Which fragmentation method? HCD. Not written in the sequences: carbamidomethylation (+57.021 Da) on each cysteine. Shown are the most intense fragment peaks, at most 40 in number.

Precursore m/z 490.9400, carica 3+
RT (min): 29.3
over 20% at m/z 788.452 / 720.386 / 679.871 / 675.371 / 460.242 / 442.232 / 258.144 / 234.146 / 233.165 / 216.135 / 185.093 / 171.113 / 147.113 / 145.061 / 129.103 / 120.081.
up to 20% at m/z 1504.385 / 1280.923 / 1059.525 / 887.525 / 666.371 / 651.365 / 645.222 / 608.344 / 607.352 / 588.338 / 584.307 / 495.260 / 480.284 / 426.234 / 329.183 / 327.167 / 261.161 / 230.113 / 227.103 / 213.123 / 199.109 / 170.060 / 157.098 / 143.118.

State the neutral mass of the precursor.
1469.798 Da, which is the difference m/z − 1.00728 multiplied by 3.

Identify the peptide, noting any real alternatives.
LGSPTQVISKPESK [0.90]

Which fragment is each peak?
147.113: y(1)
234.146: y(2)
460.242: y(4)
588.338: y(5)
675.371: y(6)
788.452: y(7)
887.525: y(8)
607.352: y(11)^2+
171.113: b(2)
258.144: b(3)
584.307: b(6)
129.103: y(1)-H2O
216.135: y(2)-H2O
442.232: y(4)-H2O
329.183: y(6)-H2O^2+
143.118: a(2)
145.061: internal GS
157.098: internal SP-CO
185.093: internal SP
199.109: internal PT
227.103: internal PE
230.113: internal TQ
327.167: internal PTQ
426.234: internal PTQV

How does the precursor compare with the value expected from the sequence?
The calculated m/z is 490.9436, so the error is -7.3 ppm.

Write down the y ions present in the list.
y1, y2, y4, y5, y6, y7, y8 and y11.

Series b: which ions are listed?
b2, b3 and b6.

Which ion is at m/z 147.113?
The ion y(1) accounts for m/z 147.113: the last residue (K), charge 1+.